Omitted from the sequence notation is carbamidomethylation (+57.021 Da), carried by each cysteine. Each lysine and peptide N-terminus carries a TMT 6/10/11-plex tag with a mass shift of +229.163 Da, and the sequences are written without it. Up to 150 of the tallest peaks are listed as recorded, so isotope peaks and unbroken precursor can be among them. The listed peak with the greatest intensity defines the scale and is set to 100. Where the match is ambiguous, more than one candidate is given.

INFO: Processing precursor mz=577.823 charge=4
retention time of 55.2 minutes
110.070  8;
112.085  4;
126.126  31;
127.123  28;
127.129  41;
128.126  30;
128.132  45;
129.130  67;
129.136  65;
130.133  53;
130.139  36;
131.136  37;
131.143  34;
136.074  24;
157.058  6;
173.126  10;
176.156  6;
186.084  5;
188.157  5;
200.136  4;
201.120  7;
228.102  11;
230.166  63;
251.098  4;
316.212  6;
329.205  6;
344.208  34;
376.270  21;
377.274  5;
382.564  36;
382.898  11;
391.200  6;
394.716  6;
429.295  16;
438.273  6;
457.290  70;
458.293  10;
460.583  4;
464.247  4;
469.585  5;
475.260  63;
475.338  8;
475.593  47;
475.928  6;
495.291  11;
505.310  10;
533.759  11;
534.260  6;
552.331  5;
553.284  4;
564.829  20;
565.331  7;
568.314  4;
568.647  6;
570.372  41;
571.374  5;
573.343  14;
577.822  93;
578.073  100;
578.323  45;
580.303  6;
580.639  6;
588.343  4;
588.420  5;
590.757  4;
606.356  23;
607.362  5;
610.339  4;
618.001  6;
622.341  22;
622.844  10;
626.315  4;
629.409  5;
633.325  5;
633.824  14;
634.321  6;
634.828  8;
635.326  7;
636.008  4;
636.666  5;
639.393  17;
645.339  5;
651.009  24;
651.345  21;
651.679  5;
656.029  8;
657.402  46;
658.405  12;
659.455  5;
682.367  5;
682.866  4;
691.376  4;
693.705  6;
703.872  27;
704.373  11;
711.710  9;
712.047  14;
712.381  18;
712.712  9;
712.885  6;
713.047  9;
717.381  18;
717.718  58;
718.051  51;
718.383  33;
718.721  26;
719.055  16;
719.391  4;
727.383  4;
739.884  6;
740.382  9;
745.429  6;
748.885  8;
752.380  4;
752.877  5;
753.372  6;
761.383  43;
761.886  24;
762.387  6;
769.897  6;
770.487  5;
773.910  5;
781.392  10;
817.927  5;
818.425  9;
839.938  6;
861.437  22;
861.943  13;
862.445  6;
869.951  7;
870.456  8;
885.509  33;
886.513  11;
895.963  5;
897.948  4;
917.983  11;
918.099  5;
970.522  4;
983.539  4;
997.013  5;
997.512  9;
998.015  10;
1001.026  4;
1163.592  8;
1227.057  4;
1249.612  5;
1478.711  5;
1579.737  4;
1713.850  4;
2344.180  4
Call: NLLSIDYDRNIRTEK
Assignment confidence: 0.99
Runners-up: none
PTMs: only the fixed ones
Chemical formula: C95[13C]8H172N26[15N]2O31
Matched intensity: 71%
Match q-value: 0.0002
Taxon: Mus musculus
Measured neutral mass: 2307.263 Da
Residues whose order the peaks leave open: Y7-D8
Fragment matches:
112.085  Imm-R-NH3
126.126  reporter ion
127.123  reporter ion
127.129  reporter ion
128.126  reporter ion
128.132  reporter ion
129.130  reporter ion
129.136  reporter ion
130.133  reporter ion
130.139  reporter ion
131.136  reporter ion
131.143  reporter ion
136.074  Imm-Y
173.126  int(LS-CO)
201.120  int(LS)
230.166  cleaved tag
316.212  a1
344.208  b1
376.270  y1
377.274  y1 13C
382.564  y7+++
382.898  y7+++ 13C
429.295  a2
438.273  y5++
457.290  b2
458.293  b2 13C
475.260  y9+++
475.593  y9+++ 13C
475.928  y9+++ 13C2
495.291  y6++
505.310  y2
564.829  y7-NH3++
565.331  y7-NH3++ 13C
568.314  b12+++
568.647  b12+++ 13C
570.372  b3
571.374  b3 13C
573.343  y7++
577.822  precursor++++
578.073  precursor++++ 13C
578.323  precursor++++ 13C2
580.303  y12+++
580.639  y12+++ 13C
588.343  y3-H2O
606.356  y3
607.362  y3 13C
618.001  y13+++
622.341  y8-NH3++
622.844  y8-NH3++ 13C
629.409  a4
639.393  b4-H2O
657.402  b4
658.405  b4 13C
703.872  y9-NH3++
704.373  y9-NH3++ 13C
745.429  y4-NH3
761.383  y10-NH3++
761.886  y10-NH3++ 13C
762.387  y10-NH3++ 13C2
769.897  y10++
770.487  b5
773.910  b11++
817.927  y11-NH3++
818.425  y11-NH3++ 13C
861.437  y12-NH3++
861.943  y12-NH3++ 13C
862.445  y12-NH3++ 13C2
869.951  y12++
870.456  y12++ 13C
885.509  b6
886.513  b6 13C
917.983  y13-NH3++
1163.592  b8

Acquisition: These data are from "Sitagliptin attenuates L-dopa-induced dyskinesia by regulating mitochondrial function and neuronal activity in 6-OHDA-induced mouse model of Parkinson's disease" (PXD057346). The sample material stems from Mus musculus. The proteins were cleaved with trypsin. These are HCD spectra acquired on Orbitrap Exploris 240.